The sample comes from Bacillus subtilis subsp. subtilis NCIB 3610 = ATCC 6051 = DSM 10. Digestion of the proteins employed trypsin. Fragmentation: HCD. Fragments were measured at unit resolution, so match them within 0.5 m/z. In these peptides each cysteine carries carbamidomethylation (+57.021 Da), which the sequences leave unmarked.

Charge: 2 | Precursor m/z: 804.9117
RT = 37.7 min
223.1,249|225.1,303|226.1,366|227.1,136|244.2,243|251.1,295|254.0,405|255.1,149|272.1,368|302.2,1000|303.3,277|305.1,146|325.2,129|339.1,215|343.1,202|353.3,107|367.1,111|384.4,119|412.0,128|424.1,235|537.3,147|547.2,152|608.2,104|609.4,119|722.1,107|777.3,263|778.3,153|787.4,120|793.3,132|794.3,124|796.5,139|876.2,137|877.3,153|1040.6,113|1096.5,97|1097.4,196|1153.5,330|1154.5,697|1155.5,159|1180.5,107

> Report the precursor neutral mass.
A neutral mass of 1607.809 Da follows from (m/z − 1.00728) × 2.

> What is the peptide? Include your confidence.
HSQALANALGTDKPW, 0.99

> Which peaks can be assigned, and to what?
[(302.2, "y2"), (225.1, "b2"), (424.1, "b4"), (537.3, "b5"), (793.3, "b8"), (325.2, "a3"), (353.3, "b3"), (608.2, "b6")]

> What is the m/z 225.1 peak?
It is b2 at m/z 225.1: the first 2 residues (HS), charge 1+.

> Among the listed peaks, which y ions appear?
y2.